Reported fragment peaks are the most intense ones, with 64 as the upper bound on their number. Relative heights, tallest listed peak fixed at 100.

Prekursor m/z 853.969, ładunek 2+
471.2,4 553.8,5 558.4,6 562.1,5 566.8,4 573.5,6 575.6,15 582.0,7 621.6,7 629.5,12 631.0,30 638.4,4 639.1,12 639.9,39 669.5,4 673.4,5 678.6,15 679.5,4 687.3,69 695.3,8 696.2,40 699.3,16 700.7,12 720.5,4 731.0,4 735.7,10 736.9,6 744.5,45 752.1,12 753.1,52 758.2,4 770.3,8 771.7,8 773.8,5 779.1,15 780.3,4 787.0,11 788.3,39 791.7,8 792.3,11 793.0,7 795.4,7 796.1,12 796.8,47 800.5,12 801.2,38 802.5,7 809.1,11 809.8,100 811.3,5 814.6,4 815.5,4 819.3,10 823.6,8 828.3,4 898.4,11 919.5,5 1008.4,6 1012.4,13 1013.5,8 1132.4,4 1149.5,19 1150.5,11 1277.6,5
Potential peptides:
* DKARVEAQNHKLNLA (99%)
PTMs: none
Chemical formula: C72H123N25O23
Intensity explained: 25%
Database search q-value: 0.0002
Taxon: Schizosaccharomyces pombe
Residues the ladder does not order: K2-R4, V5-E6, L12-N13, L14-A15
Peak identities:
- b13++, 753.1
- y14++, 796.8
- b10, 1149.5
- b6, 699.3
- b9, 1012.4
- b10 isotope, 1150.5
- b8, 898.4
- y7-NH3, 792.3
- y6, 695.3
- b7, 770.3
- b9 isotope, 1013.5
- y9, 1008.4
- y5, 558.4
- b11, 1277.6
- y8-H2O, 919.5
- b4, 471.2
- b10-NH3, 1132.4

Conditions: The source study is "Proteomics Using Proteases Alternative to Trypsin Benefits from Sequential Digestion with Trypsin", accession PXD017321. The sample analysed here came from Schizosaccharomyces pombe OY26. Acquisition details: instrument LTQ Orbitrap Elite, fragmentation CID. The fragment scans are low resolution (about ±0.5 m/z).